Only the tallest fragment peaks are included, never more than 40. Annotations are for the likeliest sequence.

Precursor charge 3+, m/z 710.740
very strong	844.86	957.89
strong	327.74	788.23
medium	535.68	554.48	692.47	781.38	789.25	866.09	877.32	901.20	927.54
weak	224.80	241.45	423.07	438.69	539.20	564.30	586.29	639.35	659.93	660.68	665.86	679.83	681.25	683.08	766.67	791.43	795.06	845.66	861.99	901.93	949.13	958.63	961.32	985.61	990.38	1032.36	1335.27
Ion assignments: {"b5+": 554.48, "y18+++": 639.35, "y15++": 788.23, "y16++": 844.86, "b17-H2O++ or b17-NH3++": 877.32, "y17++": 901.20, "y18-H2O++": 949.13, "y18++": 957.89}
Peptide matches: {"TILIIGDNAGEAVFDKLLAR with an M+1 precursor": "90%"}
Mods: none
Share of listed intensity explained: 50%
Bonds covered: 4 of 19
Source protein: Damage-control phosphatase ARMT1-like metal-binding domain-containing protein (C8U37_10849, A0A2T5IKY0)
Residues: 151-170
Protein's organism: Trichococcus patagoniensis
Residues the ladder does not order: T1-I2, G6-R20

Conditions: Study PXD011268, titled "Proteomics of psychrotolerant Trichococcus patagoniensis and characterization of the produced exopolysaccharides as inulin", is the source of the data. This one is from Trichococcus patagoniensis. Peptides were produced with trypsin as the protease. Setup: LTQ Orbitrap, CID. Fragment m/z values are accurate only to about 0.5.